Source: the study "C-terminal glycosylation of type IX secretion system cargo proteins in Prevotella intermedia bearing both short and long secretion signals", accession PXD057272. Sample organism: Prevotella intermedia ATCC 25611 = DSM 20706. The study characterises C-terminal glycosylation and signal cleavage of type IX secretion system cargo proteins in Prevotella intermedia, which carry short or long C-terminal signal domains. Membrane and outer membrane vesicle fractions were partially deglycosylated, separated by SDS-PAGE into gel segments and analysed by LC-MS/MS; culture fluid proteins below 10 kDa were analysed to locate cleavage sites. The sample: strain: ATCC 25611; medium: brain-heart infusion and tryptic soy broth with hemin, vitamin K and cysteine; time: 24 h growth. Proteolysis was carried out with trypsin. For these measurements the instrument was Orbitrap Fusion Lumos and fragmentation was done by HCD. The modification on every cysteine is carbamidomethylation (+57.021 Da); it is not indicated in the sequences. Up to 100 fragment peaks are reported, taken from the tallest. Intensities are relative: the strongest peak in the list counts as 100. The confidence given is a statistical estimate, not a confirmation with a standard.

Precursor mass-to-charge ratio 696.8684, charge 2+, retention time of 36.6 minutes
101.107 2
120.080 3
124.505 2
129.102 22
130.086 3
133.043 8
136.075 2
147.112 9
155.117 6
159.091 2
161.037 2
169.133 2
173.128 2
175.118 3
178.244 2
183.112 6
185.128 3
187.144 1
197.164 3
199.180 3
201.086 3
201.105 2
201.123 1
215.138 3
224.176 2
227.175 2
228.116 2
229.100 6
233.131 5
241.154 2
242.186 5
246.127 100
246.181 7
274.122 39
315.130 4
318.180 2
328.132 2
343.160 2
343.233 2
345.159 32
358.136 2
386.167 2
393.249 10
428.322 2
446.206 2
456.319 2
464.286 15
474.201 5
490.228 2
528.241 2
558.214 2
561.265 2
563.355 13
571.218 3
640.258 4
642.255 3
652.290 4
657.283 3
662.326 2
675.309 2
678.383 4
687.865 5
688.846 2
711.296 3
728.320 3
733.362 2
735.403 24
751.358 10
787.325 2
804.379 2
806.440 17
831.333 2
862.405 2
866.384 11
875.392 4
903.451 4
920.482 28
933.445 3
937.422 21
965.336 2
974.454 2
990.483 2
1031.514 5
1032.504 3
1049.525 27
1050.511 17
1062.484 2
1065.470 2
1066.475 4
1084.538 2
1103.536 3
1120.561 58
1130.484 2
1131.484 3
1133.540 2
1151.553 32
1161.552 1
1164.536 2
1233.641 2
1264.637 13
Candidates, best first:
* KLTLADVQMSMR 0.99
Modified residues: none | Chemical formula: C58H105N17O18S2 | Calculated monoisotopic mass: 1391.7265 Da | Error: -3.0 ppm | Bond coverage: 8 of 11 | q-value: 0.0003 | Neutral mass: 1391.722 Da
Fragment annotation: 101.11: a1 | 175.12: y1 | 224.18: b2-H2O | 242.19: b2 | 343.23: b3 | 428.32: a4 | 456.32: b4 | 652.29: y5 | 687.87: p-H2O++ | 751.36: y6 | 866.38: y7 | 937.42: y8 | 1032.50: y9-H2O | 1050.51: y9 | 1133.54: y10-H2O | 1151.55: y10 | 1264.64: y11
Probable second peptide in the scan: MTVEAEAPDFGAR, 2+, precursor 697.32. Ions: 662.33: y6 | 733.36: y7 | 862.41: y8 | 933.45: y9 | 1062.48: y10 | 1161.55: y11